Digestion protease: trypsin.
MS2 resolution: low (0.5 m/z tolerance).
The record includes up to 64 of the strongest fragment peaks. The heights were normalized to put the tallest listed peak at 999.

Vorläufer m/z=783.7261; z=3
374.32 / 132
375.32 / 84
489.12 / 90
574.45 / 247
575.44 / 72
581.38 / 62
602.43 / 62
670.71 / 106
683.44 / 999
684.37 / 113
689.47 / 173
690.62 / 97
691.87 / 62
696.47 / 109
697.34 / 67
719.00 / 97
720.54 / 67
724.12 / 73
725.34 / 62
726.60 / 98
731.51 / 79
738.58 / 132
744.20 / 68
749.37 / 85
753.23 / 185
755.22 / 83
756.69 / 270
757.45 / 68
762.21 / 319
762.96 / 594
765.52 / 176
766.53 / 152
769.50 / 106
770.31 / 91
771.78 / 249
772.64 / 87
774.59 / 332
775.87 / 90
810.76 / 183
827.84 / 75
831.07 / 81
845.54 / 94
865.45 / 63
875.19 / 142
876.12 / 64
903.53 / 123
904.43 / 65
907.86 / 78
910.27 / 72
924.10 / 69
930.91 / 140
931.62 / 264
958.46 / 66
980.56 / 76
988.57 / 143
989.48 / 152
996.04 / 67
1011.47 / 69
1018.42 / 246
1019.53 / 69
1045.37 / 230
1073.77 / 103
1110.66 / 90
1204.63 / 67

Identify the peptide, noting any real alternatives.
M[Oxidation]LIDIKDGKDSVDDVDTLANR
Est. probability: 0.99
Other candidates: none

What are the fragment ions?
374.32	b3
574.45	y5
575.44	y5 iso1
602.43	b5
689.47	y6
690.62	y6 iso1
724.12	b13 2+
753.23	y14 2+
810.76	y15 2+
831.07	b15 2+
845.54	b7
903.53	y8
904.43	y8 iso1
988.57	y18 2+
1045.37	y19 2+
1204.63	y11

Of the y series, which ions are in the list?
y5, y6, y8, y11, y14, y15, y18 and y19.

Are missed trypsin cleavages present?
2 left uncut: after K6 and K9.

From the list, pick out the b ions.
b3, b5, b7, b13 and b15.

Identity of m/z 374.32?
mz=374.32; ion=b3; description=the first 3 residues (MLI), charge 1+